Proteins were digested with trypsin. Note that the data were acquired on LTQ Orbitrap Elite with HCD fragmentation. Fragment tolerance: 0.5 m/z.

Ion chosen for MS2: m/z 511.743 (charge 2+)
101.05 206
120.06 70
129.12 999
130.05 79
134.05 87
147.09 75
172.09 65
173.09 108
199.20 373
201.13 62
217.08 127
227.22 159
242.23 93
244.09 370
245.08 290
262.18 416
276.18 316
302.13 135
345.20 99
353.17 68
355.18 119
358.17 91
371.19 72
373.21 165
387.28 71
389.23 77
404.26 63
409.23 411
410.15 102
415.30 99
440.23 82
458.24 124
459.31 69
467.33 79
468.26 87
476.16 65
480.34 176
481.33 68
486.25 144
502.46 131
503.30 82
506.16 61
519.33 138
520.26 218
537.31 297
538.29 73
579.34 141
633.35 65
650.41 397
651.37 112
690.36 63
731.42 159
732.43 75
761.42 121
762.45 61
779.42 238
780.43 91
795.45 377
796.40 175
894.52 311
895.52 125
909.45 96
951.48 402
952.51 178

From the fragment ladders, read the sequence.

The precursor appears at m/z 511.743 with charge 2+; its neutral mass is 1021.471 Da.

Take water plus a proton (19.018) as the start and read the y series from the C-terminus:
y1 134.05: +115.03 = D
y2 262.18: +128.13 = K/Q
y3 409.23: +147.05 = F
y4 537.31: +128.08 = K/Q
y5 650.41: +113.10 = L/I
y6 779.42: +129.01 = E
y7 894.52: +115.10 = D
y8 951.48: +56.96 = G
Intact peptide (MH+) less the final y ion: 71.00 = A

The b ions, taken from the N-terminus, build up from a proton (1.007):
b? 129.12: +128.11 = a mass that would fit K/Q, or A + G
b? 244.09: +114.97 = D
b? 373.21: +129.12 = E
b? 486.25: +113.04 = L/I
b? 761.42: +275.17 = a mass that would fit F + K/Q, or K/Q + M(+15.99)
What remains between the final b ion and the whole peptide (MH+, less water)? 243.05 = a mass that would fit D + K/Q, or E + N, or G + W, or R + S

The spectrum matches AGDELQFKD, whose calculated mass is 1021.472 Da. Note that the steps do not separate L from I or K from Q.

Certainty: almost certain
Assigned peaks:
101.05 → a2
120.06 → imm F
129.12 → b2
134.05 → y1
244.09 → b3
262.18 → y2
345.20 → a4
355.18 → b4-H2O
373.21 → b4
409.23 → y3
410.15 → y3 13C
458.24 → a5
467.33 → y8-H2O^2
468.26 → b5-H2O
476.16 → y8^2
486.25 → b5
519.33 → y4-H2O
520.26 → y4-NH3
537.31 → y4
538.29 → y4 13C
633.35 → y5-NH3
650.41 → y5
651.37 → y5 13C
761.42 → b7
779.42 → y6
780.43 → y6 13C
894.52 → y7
895.52 → y7 13C
951.48 → y8
952.51 → y8 13C